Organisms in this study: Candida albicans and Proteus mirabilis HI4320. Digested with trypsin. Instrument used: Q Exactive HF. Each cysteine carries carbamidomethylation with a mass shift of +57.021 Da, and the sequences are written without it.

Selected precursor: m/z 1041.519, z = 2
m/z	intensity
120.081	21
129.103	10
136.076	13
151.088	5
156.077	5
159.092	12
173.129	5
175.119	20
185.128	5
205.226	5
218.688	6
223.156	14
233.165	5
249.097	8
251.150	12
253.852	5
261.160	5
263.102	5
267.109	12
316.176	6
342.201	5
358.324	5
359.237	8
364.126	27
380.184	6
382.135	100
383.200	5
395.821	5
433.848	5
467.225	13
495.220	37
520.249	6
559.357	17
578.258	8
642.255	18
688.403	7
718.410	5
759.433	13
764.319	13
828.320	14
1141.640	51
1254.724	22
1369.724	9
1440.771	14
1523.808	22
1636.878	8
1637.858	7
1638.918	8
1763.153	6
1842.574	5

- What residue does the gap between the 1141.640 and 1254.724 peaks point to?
  A difference of 113.084 is observed; it matches leucine or isoleucine (L/I), residue mass 113.084.

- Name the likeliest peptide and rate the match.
  DEHLM(ox)ADLPWVAESIALR, probability 0.99

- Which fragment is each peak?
  159.092 (imm(W)) | 175.119 (y1) | 185.128 (int. IA) | 223.156 (int. HL-CO) | 249.097 (int. EH-H2O) | 251.150 (int. HL) | 267.109 (int. EH) | 359.237 (y3) | 364.126 (b3-H2O) | 382.135 (b3) | 467.225 (a4) | 495.220 (b4) | 559.357 (y5) | 578.258 (b5-CH4SO) | 642.255 (b5) | 688.403 (y6) | 759.433 (y7) | 764.319 (b7-CH4SO) | 828.320 (b7) | 1141.640 (y10) | 1254.724 (y11) | 1440.771 (y13)

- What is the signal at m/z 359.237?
  The ion y3 gives the peak at m/z 359.237; it corresponds to the last 3 residues (ALR), charge 1+.